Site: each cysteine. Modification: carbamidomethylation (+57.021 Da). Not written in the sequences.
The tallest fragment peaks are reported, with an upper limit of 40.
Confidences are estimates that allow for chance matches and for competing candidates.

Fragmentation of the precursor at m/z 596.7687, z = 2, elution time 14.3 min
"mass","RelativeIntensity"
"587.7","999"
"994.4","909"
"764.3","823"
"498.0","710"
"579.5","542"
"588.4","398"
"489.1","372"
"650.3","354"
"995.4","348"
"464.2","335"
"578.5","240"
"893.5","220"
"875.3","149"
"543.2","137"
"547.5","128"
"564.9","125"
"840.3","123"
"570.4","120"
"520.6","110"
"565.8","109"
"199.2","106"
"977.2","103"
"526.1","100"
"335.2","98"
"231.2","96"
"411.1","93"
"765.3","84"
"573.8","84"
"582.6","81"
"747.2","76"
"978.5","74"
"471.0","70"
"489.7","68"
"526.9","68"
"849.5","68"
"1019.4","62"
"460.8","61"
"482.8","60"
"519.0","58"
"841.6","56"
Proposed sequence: VVTENGEECR
Certainty: very strong, 99%
Other possibilities: none
Modified residues: only the fixed ones
Formula: C46H77N15O20S
Precursor error: +3.2 ppm
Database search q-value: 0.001
Order taken from the database: G6-E7, C9-R10
Labelled peaks:
199.2 → b2
335.2 → y2
411.1 → b4-H2O
464.2 → y3
498.0 → y8^2
543.2 → b5
547.5 → y9^2
587.7 → precursor-H2O^2
650.3 → y5
747.2 → y6-NH3
764.3 → y6
765.3 → y6 isotope
840.3 → b8-H2O
875.3 → y7-H2O
893.5 → y7
994.4 → y8
995.4 → y8 isotope

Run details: Organism: Trypanosoma brucei. The sample: material: cell lysate; treatment: affinity pull-down with TbUMSBP2 bait; extract: high-salt eluate, SDS-PAGE gel band, tryptic digest. The digestion used trypsin. MS instrument: LTQ Orbitrap | fragmentation: CID. Expect fragment mass errors of up to 0.5 m/z.